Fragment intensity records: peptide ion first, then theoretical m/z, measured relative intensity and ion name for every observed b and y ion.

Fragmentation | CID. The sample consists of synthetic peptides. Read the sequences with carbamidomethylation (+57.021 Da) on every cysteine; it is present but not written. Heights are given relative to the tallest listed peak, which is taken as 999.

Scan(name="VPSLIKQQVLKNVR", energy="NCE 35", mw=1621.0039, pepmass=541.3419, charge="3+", peak_mz=[175.119, 197.128, 258.666, 274.187, 284.160, 315.208, 364.742, 388.230, 397.245, 492.801, 497.308, 510.329, 516.325, 556.849, 613.391, 617.898, 629.409, 638.424, 669.933, 674.919, 713.449, 724.453, 728.478, 761.975, 766.482, 856.536, 894.541, 984.595, 993.609, 1106.693, 1112.690], abundance=[42, 61, 8, 17, 24, 24, 24, 74, 41, 136, 61, 110, 166, 300, 518, 26, 193, 23, 311, 36, 999, 28, 40, 759, 13, 41, 17, 34, 10, 8, 4], ann=["y1", "b2", "y4^2", "y2", "b3", "y5^2", "y6^2", "y3", "b4", "y8^2", "b9^2", "b5", "y4", "y9^2", "y10^2", "b11^2", "y5", "b6", "y11^2", "b12^2", "y12^2", "b13^2", "y6", "y13^2", "b7", "y7", "b8", "y8", "b9", "b10", "y9"])

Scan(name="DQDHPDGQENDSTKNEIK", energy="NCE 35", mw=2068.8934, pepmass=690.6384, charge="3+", peak_mz=[244.093, 248.593, 252.145, 260.197, 297.119, 316.192, 354.633, 359.120, 366.716, 383.144, 389.239, 410.232, 447.173, 467.746, 496.179, 503.282, 511.694, 524.767, 568.716, 589.288, 593.231, 626.229, 631.377, 653.318, 669.745, 681.828, 708.258, 720.269, 732.425, 739.342, 765.280, 784.316, 787.868, 819.457, 841.338, 856.398, 893.338, 905.859, 913.911, 934.484, 962.401, 1022.381, 1048.527, 1136.424, 1177.570, 1251.451, 1338.483, 1362.650, 1439.531, 1477.677, 1567.625, 1574.729, 1681.668], abundance=[45, 1, 5, 233, 3, 5, 15, 48, 12, 9, 14, 92, 23, 21, 223, 103, 24, 168, 17, 51, 15, 60, 77, 38, 52, 343, 141, 7, 71, 62, 38, 51, 972, 137, 44, 198, 123, 999, 175, 80, 161, 148, 57, 31, 19, 81, 15, 10, 36, 10, 3, 1, 1], ann=["b2", "b4^2", "y4^2", "y2", "b5^2", "y5^2", "b6^2", "b3", "y6^2", "b7^2", "y3", "y7^2", "b8^2", "y8^2", "b4", "y4", "b9^2", "y9^2", "b10^2", "y10^2", "b5", "b11^2", "y5", "y11^2", "b12^2", "y12^2", "b6", "b13^2", "y6", "y13^2", "b7", "b14^2", "y14^2", "y7", "b15^2", "y15^2", "b8", "b16^2", "y16^2", "y8", "b17^2", "b9", "y9", "b10", "y10", "b11", "b12", "y12", "b13", "y13", "b14", "y14", "b15"])

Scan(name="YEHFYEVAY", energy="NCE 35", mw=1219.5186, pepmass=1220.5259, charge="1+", peak_mz=[352.187, 430.172, 481.229, 577.241, 644.293, 740.304, 791.361, 869.346, 928.420, 968.415, 1039.452, 1057.463], abundance=[1, 73, 1, 120, 3, 130, 5, 360, 90, 920, 999, 11], ann=["y3", "b3", "y4", "b4", "y5", "b5", "y6", "b6", "y7", "b7", "b8", "y8"])

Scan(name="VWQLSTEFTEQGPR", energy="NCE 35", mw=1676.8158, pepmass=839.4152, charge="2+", peak_mz=[272.172, 286.155, 329.193, 414.214, 457.252, 482.230, 527.298, 576.270, 586.294, 614.330, 632.812, 687.342, 696.841, 715.377, 789.881, 834.410, 844.420, 963.453, 991.488, 1064.501, 1092.536, 1151.533, 1221.579, 1264.617, 1349.637, 1392.675, 1406.659, 1503.711], abundance=[79, 146, 392, 420, 456, 15, 361, 10, 506, 135, 10, 844, 573, 122, 176, 235, 36, 593, 276, 738, 233, 999, 199, 491, 413, 199, 183, 16], ann=["y2", "b2", "y3", "b3", "y4", "y8^2", "b4", "y10^2", "y5", "b5", "y11^2", "y6", "y12^2", "b6", "y13^2", "y7", "b7", "y8", "b8", "y9", "b9", "y10", "b10", "y11", "b11", "y12", "b12", "b13"])

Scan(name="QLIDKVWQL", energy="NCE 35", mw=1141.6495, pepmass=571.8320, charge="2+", peak_mz=[242.150, 260.160, 337.205, 349.216, 355.234, 442.255, 446.240, 451.261, 470.261, 506.285, 507.803, 545.308, 598.356, 673.403, 697.424, 788.430, 883.504, 901.514, 1011.562, 1014.598], abundance=[470, 356, 41, 3, 167, 81, 553, 242, 42, 999, 33, 160, 47, 174, 246, 551, 271, 624, 69, 26], ann=["b2", "y2", "y5^2", "b6^2", "b3", "b7^2", "y3", "y7^2", "b4", "b8^2", "y8^2", "y4", "b5", "y5", "b6", "y6", "b7", "y7", "b8", "y8"])

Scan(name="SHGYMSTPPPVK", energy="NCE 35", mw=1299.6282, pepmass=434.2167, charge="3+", peak_mz=[147.113, 172.121, 220.647, 223.095, 225.098, 246.181, 269.173, 288.615, 319.697, 332.131, 343.234, 363.213, 382.655, 428.733, 440.287, 445.183, 479.708, 510.265, 528.234, 537.340, 576.224, 577.769, 607.305, 638.387, 663.255, 725.419, 764.303, 861.356], abundance=[12, 1, 5, 1, 6, 1, 475, 22, 97, 50, 12, 40, 359, 2, 67, 4, 2, 4, 31, 999, 48, 38, 2, 80, 59, 34, 155, 1], ann=["y1", "y3^2", "y4^2", "b4^2", "b2", "y2", "y5^2", "b5^2", "y6^2", "b6^2", "y3", "y7^2", "b7^2", "y8^2", "y4", "b4", "b9^2", "y9^2", "b10^2", "y5", "b5", "b11^2", "y11^2", "y6", "b6", "y7", "b7", "b8"])

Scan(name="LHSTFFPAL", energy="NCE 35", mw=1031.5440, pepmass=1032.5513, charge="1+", peak_mz=[300.192, 338.182, 439.230, 447.260, 586.298, 594.329, 695.376, 733.367, 782.408, 830.420, 901.457, 919.467], abundance=[25, 8, 10, 48, 134, 6, 10, 999, 32, 41, 182, 30], ann=["y3", "b3", "b4", "y4", "b5", "y5", "y6", "b6", "y7", "b7", "b8", "y8"])

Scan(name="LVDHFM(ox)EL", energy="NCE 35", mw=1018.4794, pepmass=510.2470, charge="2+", peak_mz=[213.160, 233.126, 261.145, 328.187, 380.178, 404.171, 408.180, 444.700, 453.705, 465.246, 555.248, 612.314, 692.307, 759.349, 807.334, 888.392, 906.403], abundance=[211, 8, 44, 57, 63, 17, 62, 769, 263, 174, 107, 50, 58, 251, 999, 147, 135], ann=["b2", "b4^2", "y2", "b3", "b6^2", "y6^2", "y3", "b7^2", "y7^2", "b4", "y4", "b5", "y5", "b6", "y6", "b7", "y7"])

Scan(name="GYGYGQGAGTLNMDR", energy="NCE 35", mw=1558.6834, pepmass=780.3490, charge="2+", peak_mz=[221.092, 278.114, 290.146, 421.186, 439.213, 441.177, 498.198, 531.753, 535.229, 560.264, 626.257, 641.796, 648.313, 670.307, 683.278, 749.361, 751.838, 754.315, 806.383, 811.337, 877.420, 912.385, 934.441, 1025.469, 1062.500, 1119.521, 1139.512, 1270.552, 1282.584, 1339.606, 1385.579], abundance=[10, 58, 61, 105, 6, 72, 48, 33, 358, 64, 118, 178, 271, 653, 43, 223, 75, 214, 899, 23, 279, 37, 999, 86, 175, 668, 48, 46, 28, 50, 109], ann=["b2", "b3", "y2", "y3", "y8^2", "b4", "b5", "y10^2", "y4", "y11^2", "b6", "y12^2", "y5", "y13^2", "b7", "y6", "y14^2", "b8", "y7", "b9", "y8", "b10", "y9", "b11", "y10", "y11", "b12", "b13", "y12", "y13", "b14"])

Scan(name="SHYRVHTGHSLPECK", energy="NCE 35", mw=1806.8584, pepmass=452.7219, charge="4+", peak_mz=[147.113, 182.092, 215.115, 218.597, 225.098, 267.123, 272.635, 290.809, 294.484, 307.143, 313.491, 322.169, 323.665, 343.499, 359.178, 367.181, 388.162, 388.188, 390.699, 425.883, 436.186, 441.222, 458.234, 464.221, 469.733, 474.242, 501.248, 514.745, 528.596, 533.239, 538.263, 544.263, 554.592, 574.283, 581.779, 632.809, 638.321, 643.331, 646.323, 686.847, 733.355, 751.368, 780.390, 792.391, 831.384, 927.435, 938.459, 1162.550], abundance=[8, 2, 3, 1, 93, 315, 11, 2, 3, 187, 6, 13, 13, 4, 97, 18, 391, 391, 43, 388, 41, 160, 10, 6, 23, 21, 156, 58, 306, 999, 207, 19, 39, 124, 260, 5, 190, 15, 23, 2, 18, 19, 6, 1, 1, 1, 5, 1], ann=["y1", "b4^3", "b5^3", "y3^2", "b2", "y4^2", "b4^2", "y7^3", "b7^3", "y2", "b8^3", "b5^2", "y5^2", "y9^3", "b9^3", "y6^2", "b3", "b10^3", "b6^2", "b11^3", "y3", "b7^2", "b12^3", "y8^2", "b8^2", "y12^3", "b13^3", "y9^2", "y13^3", "y4", "b9^2", "b4", "b14^3", "y14^3", "b10^2", "y11^2", "b11^2", "b5", "y5", "b12^2", "y6", "b13^2", "b6", "y13^2", "b14^2", "y8", "b8", "b10"])

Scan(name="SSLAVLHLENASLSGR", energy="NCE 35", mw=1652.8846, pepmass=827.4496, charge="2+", peak_mz=[232.140, 288.155, 319.172, 359.193, 411.248, 417.209, 432.257, 458.261, 519.289, 532.790, 542.281, 568.309, 571.345, 590.326, 598.823, 648.357, 668.367, 683.875, 704.369, 708.404, 711.883, 740.394, 740.418, 783.934, 821.488, 833.411, 946.495, 950.531, 1064.573, 1083.554, 1135.611, 1196.638, 1222.643, 1295.707, 1335.727, 1366.744, 1422.759, 1479.780, 1479.828, 1566.860], abundance=[3, 32, 34, 74, 4, 2, 29, 77, 92, 3, 147, 12, 55, 72, 111, 108, 7, 135, 212, 232, 12, 90, 90, 25, 45, 363, 569, 126, 53, 999, 90, 591, 25, 113, 34, 28, 19, 17, 17, 1], ann=["y2", "b3", "y3", "b4", "b8^2", "y8^2", "y4", "b5", "y5", "b10^2", "y10^2", "b11^2", "b6", "y6", "y11^2", "y12^2", "b13^2", "y13^2", "y7", "b7", "b14^2", "b15^2", "y14^2", "y15^2", "b8", "y8", "y9", "b9", "b10", "y10", "b11", "y11", "b12", "y12", "b13", "y13", "b14", "b15", "y14", "y15"])